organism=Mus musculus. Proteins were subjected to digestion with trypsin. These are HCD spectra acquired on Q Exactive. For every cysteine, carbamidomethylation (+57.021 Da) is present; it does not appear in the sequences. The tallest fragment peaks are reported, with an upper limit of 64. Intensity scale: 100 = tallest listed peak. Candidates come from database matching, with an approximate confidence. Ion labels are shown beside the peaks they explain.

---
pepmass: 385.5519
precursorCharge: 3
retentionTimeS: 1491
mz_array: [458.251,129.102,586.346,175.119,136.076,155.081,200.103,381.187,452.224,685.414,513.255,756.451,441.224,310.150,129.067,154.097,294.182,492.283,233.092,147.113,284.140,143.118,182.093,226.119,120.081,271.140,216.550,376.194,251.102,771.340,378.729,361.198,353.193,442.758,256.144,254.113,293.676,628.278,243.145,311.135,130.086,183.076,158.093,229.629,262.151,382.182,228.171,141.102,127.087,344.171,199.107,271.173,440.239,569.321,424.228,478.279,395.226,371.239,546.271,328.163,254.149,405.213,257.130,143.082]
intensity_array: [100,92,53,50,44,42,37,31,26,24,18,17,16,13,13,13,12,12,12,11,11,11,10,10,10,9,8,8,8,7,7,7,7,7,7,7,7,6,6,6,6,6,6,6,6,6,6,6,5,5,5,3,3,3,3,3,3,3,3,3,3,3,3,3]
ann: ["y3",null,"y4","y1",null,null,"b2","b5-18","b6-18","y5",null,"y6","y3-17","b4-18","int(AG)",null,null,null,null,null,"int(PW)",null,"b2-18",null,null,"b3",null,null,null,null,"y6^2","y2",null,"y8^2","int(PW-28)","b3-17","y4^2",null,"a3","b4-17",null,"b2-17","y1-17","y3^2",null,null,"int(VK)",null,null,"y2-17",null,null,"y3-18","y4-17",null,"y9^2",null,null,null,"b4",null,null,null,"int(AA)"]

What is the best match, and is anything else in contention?
QAAGAAVKPWR - 99%

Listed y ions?
y1, y2, y3, y4, y5, y6, y8 and y9.

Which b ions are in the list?
b2, b3 and b4.

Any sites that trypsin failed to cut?
No missed cleavages.